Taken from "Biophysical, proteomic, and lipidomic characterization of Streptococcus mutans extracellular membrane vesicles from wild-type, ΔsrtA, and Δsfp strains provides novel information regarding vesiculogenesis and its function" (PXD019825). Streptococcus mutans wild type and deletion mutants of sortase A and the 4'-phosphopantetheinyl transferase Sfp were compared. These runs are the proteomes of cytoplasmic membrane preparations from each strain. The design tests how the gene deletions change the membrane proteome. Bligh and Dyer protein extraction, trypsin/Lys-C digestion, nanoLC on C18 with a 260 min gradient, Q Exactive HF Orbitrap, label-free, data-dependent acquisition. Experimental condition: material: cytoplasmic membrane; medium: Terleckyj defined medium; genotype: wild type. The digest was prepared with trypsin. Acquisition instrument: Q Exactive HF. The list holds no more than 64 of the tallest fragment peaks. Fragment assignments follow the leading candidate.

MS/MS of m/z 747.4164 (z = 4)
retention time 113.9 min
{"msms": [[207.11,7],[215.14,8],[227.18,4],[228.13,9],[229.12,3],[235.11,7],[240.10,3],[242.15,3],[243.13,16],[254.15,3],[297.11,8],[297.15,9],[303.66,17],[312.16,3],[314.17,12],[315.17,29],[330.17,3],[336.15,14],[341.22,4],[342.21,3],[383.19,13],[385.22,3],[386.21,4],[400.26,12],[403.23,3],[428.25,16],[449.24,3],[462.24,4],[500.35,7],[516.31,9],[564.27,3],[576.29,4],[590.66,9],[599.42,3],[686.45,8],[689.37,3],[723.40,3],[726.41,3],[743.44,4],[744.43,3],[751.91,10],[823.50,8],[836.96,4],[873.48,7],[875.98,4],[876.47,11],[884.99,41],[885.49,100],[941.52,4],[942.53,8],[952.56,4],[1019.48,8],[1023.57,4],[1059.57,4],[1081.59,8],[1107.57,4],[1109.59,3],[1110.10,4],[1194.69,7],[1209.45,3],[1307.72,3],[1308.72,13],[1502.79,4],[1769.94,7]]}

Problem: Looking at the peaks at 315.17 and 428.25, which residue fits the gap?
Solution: Taking the difference yields 113.08, in agreement with leucine or isoleucine (L/I), residue mass 113.08.

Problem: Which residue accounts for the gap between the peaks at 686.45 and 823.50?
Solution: Taking the difference yields 137.05, in agreement with histidine (H), residue mass 137.06.

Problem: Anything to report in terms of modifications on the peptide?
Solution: Yes, this peptide carries deamidation on Q19.

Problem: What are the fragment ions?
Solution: 500.35 (y4); 599.42 (y5); 686.45 (y6); 823.50 (y7); 952.56 (y8); 1081.59 (y9); 1194.69 (y10); 1308.72 (y11); 723.40 (y12²⁺); 1502.79 (y13); 751.91 (y13²⁺); 836.96 (y15²⁺); 1769.94 (y16); 885.49 (y16²⁺); 590.66 (y16³⁺); 1023.57 (y18²⁺); 1109.59 (y20²⁺); 315.17 (b3); 428.25 (b4); 941.52 (b9); 876.47 (y16-H2O²⁺); 297.15 (b3-H2O); 400.26 (a4); 207.11 (internal AY-CO); 215.14 (internal IE-CO); 227.18 (internal LI); 228.13 (internal NL); 229.12 (internal EV); 235.11 (internal AY); 243.13 (internal IE); 312.16 (internal EVT-H2O); 330.17 (internal EVT); 336.15 (internal TAY); 341.22 (internal NLI); 449.24 (internal TAYI); 462.24 (internal PGIGH); 576.29 (internal PGIGHN); 1110.10 (y20²⁺ M+1)

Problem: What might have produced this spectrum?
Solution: LSNLIEVTAYIPGIGHNLQ[+0.9840]EHSVVLIR
Confidence: 0.95